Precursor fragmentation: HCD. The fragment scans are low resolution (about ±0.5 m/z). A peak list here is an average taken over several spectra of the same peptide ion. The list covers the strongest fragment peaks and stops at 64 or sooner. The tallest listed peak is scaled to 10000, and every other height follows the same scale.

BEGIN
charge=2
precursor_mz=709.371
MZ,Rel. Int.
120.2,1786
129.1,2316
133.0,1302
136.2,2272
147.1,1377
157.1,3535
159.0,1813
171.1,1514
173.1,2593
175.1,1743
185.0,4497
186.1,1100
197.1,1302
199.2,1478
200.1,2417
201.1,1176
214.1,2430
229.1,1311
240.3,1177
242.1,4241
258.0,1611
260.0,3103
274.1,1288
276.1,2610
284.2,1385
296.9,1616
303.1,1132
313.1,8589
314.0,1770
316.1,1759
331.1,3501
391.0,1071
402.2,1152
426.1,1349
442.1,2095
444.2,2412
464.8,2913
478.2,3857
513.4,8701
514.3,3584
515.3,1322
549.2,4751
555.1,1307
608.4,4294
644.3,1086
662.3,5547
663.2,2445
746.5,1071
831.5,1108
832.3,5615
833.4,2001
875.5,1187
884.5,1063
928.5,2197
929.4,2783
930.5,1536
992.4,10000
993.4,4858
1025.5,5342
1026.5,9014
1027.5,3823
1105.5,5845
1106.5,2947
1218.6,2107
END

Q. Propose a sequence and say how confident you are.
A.
- LAQIC[Carbamidomethyl]GIIASDEK - very high, 99%

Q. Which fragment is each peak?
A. y1 147.1, y2 276.1, y3 391.0, y4 478.2, y5 549.2, y6 662.3, y8 832.3, y9 992.4, y10 1105.5, b2 185.0, b3 313.1, b4 426.1, y1-H2O 129.1, a2 157.1, y6 isotope 663.2, y8 isotope 833.4, y9 isotope 993.4, y10 isotope 1106.5

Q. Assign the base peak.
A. For m/z 992.4, the assignment is y9: the last 9 residues (CGIIASDEK), charge 1+.

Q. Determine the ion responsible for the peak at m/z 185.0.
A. Assignment for m/z 185.0: b2, i.e. the first 2 residues (LA), charge 1+.

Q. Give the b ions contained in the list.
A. b2, b3 and b4.